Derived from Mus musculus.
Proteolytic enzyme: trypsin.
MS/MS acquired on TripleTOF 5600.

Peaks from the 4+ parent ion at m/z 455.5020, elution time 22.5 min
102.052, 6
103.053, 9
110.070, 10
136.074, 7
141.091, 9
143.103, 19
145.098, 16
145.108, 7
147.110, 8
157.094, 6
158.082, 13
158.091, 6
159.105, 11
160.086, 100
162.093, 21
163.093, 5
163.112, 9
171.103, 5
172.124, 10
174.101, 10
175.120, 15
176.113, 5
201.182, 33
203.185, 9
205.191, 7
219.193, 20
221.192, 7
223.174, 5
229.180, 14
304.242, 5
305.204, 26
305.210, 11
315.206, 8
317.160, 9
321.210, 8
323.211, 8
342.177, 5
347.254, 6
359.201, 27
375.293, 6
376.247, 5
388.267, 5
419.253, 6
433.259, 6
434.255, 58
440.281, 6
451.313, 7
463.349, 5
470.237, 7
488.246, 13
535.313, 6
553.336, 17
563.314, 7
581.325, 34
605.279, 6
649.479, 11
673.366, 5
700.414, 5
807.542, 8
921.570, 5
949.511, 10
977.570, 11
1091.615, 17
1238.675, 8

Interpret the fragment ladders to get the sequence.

The precursor ion at m/z 455.5020 carries charge 4+, so its neutral mass is 1817.979 Da.

y series (read from the C-terminus; start 19.018, water plus a proton):
y1 175.120: +156.102 = R
y3 359.201: +184.081 = maybe P + S; order not shown
y4 488.246: +129.045 = E
y6 977.570: +489.324 = maybe G + K(+304.21); order not shown
y7 1091.615: +114.045 = N
y8 1238.675: +147.060 = F
Subtract the last y ion from the whole peptide (MH+): 580.31 = maybe E + F, after taking off the terminal +304.21; order not shown

b ladder from the N-terminus, baseline proton = 1.007:
b1 434.255: +433.248 = E with the terminal +304.21
b2 581.325: +147.070 = F

Partial sequence: (+304.21)-EFFN{489.324}E{184.081}R.

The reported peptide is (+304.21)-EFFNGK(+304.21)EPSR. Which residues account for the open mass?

489.324: GK(+304.21), 489.322 by calculation
184.081: PS, 184.085 by calculation
The peptide's calculated mass is 1817.989 Da.

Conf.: 0.99
What each peak is:
m/z 158.091: y1-NH3
m/z 171.103: y3-H2O++
m/z 175.120: y1
m/z 305.210: intact tag
m/z 342.177: y3-NH3
m/z 359.201: y3
m/z 434.255: b1
m/z 470.237: y4-H2O
m/z 488.246: y4
m/z 563.314: b2-H2O
m/z 581.325: b2
m/z 977.570: y6
m/z 1091.615: y7
m/z 1238.675: y8